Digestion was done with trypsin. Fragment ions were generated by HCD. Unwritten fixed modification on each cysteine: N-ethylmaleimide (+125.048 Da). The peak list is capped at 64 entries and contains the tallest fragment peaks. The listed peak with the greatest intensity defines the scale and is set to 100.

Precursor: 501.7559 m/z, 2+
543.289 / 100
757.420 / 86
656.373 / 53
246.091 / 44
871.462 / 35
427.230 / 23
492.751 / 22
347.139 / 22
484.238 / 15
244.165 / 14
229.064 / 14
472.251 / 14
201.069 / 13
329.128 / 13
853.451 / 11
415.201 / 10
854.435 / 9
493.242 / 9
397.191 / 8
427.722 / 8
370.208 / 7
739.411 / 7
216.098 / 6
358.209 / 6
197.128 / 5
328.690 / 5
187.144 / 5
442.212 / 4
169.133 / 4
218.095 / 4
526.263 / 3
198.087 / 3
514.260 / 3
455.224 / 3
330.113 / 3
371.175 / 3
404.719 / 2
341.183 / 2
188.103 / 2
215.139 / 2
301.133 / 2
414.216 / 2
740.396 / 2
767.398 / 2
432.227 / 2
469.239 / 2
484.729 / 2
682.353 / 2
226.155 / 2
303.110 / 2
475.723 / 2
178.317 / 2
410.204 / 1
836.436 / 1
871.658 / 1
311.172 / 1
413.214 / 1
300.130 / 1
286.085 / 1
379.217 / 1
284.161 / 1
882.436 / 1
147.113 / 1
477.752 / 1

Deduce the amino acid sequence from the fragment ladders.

Neutral precursor mass: 1001.497 Da, from m/z 501.7559 at charge 2+.

Beginning at water plus a proton (19.018), read the y ions from the C-terminus:
y1 147.113: +128.095 = K
y2 244.165: +97.052 = P
y3 358.209: +114.044 = N
y4 472.251: +114.042 = N
y5 543.289: +71.038 = A
y6 656.373: +113.084 = L/I
y7 757.420: +101.047 = T
y8 871.462: +114.042 = N
From the final y ion to the whole peptide (MH+): 131.04 = M

Starting from a proton (1.007), the b series reads from the N-terminus:
b2 246.091: +245.084 = a gap that could be M + N
b3 347.139: +101.048 = T

The assignment is MNTIANNPK, and calculation gives its mass as 1001.496 Da. These steps cannot tell L from I.

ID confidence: very high, 99%
Fragment matches:
y1 147.113
int. TI-CO 187.144
int. NT-CO 188.103
int. TI-H2O 197.128
int. NT-H2O 198.087
int. TI 215.139
int. NT 216.098
a2 218.095
y2-H2O 226.155
b2-NH3 229.064
y2 244.165
b2 246.091
int. ANN 300.130
y6^2 328.690
b3-H2O 329.128
b3-NH3 330.113
y3-NH3 341.183
b3 347.139
y3 358.209
y7-H2O^2 370.208
y7^2 379.217
int. IANN 413.214
y8-H2O^2 427.230
y8-NH3^2 427.722
b4-H2O 442.212
y4-NH3 455.224
y4 472.251
p-H2O^2 492.751
p-NH3^2 493.242
y5-NH3 526.263
y5 543.289
y6 656.373
y7-H2O 739.411
y7-NH3 740.396
y7 757.420
y8-H2O 853.451
y8-NH3 854.435
y8 871.462